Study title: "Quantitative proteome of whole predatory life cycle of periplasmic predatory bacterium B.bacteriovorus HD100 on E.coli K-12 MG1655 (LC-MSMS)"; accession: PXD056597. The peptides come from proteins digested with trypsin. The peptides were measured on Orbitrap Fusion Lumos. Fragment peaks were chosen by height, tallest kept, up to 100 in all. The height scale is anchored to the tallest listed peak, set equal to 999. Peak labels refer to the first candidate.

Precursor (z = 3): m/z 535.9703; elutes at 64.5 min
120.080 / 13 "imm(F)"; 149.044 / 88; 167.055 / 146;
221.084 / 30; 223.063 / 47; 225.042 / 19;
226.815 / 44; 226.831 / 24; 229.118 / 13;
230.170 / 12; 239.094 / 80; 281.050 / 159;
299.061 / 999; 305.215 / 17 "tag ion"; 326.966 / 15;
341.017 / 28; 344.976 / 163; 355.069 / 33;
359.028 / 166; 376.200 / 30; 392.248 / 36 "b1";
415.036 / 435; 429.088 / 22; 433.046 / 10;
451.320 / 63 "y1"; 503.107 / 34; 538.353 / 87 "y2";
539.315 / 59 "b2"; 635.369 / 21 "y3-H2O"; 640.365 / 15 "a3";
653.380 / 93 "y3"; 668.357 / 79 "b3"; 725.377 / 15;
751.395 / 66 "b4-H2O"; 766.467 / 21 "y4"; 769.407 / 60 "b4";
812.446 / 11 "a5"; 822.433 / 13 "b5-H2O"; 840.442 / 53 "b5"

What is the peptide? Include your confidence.
[TMTpro]-SFETALDSK[TMTpro]
Estimated confidence: 0.99
Lower-ranked matches: none found

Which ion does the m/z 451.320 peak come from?
m/z 451.320 is assigned as y1, that is, the last residue (K), charge 1+.

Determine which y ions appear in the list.
y1, y2, y3 and y4.

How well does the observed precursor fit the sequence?
Calc. m/z 535.9708, error -1.0 ppm.